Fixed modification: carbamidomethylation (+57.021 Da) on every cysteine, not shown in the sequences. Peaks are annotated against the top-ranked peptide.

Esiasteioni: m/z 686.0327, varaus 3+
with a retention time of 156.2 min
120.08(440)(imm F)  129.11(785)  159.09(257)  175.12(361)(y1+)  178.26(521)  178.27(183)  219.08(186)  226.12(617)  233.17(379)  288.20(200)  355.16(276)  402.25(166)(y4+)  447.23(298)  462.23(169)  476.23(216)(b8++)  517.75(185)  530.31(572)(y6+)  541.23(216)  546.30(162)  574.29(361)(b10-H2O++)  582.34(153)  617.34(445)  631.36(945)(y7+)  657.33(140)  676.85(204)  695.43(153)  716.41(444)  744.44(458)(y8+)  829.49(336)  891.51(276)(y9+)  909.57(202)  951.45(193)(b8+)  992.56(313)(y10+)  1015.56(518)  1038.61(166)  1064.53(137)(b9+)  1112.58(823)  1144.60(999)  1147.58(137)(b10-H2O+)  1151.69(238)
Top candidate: LPGDHHFFITFLTGAAGVR
Posterior probability: 0.90
Competing matches: none close
Molecular formula: C97H142N26O24; Calculated mass: 2055.0690 Da; Precursor error: +3.5 ppm; Explained intensity: 33%; Protein's organism: Rhizobium etli; Order not shown by the fragments: L1-F8, G14-A15, A16-V18

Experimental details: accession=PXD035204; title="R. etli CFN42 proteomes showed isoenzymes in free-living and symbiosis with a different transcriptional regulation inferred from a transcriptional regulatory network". The sample originates from Rhizobium etli CFN 42. Digest: trypsin. Note that the data were acquired on LTQ with HCD fragmentation.